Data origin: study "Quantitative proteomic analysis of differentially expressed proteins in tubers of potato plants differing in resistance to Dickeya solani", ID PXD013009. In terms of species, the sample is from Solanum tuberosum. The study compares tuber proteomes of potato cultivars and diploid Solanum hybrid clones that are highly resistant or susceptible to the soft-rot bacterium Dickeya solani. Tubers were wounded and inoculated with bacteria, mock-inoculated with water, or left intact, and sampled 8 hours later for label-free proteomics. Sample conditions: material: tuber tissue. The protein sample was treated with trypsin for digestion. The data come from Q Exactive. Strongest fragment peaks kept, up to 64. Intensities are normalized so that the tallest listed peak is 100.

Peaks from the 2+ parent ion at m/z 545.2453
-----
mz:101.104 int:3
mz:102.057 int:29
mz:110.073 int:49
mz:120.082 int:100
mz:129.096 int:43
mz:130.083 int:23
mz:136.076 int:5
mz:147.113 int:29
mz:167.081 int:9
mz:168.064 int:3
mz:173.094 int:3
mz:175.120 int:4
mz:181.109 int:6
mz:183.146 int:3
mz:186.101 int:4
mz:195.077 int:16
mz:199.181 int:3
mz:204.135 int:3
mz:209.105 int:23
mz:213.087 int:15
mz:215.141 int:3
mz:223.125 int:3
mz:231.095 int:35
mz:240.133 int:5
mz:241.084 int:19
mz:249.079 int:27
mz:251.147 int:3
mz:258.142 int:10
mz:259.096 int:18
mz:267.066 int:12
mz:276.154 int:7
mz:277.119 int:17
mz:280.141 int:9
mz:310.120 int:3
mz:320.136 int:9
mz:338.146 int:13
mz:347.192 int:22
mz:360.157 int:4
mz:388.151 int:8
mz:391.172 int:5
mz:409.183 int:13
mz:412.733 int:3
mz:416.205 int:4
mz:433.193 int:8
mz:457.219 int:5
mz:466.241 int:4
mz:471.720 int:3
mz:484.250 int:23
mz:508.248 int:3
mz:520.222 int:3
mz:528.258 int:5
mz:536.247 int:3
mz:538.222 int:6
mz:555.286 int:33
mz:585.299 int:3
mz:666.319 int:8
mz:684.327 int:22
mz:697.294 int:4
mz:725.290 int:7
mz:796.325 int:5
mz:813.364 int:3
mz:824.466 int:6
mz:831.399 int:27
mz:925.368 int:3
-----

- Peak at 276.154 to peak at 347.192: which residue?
  gap=71.038; residue=alanine (A); residue mass=71.037

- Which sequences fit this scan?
  EEFEAHAEK (99%)

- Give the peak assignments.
  y1: 147.113
y2: 276.154
y3: 347.192
y4: 484.250
y5: 555.286
y6: 684.327
y7: 831.399
y7^2: 416.205
b2: 259.096
y2-H2O: 258.142
y4-H2O: 466.241
y6-H2O: 666.319
y8-H2O^2: 471.720
b2-H2O: 241.084
b3-H2O: 388.151
b6-H2O: 725.290
b7-H2O: 796.325
b8-H2O: 925.368
a1: 102.057
a2: 231.095
parent-H2O^2: 536.247
int(AH-CO): 181.109
int(AH): 209.105
int(EF): 277.119
int(AHA): 280.141
int(EAH-H2O): 320.136
int(EAH): 338.146
int(EAHA): 409.183
Imm-H: 110.073
Imm-F: 120.082

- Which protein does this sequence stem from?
  ACB domain-containing protein (KY290_034398, A0ABQ7U384), residues 5 to 13 (other genes whose proteins hold it: 1).

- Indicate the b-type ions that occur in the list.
  b2.

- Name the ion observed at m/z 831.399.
  The peak at m/z 831.399 belongs to y7, i.e. the last 7 residues (FEAHAEK), charge 1+.

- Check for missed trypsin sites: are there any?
  None present.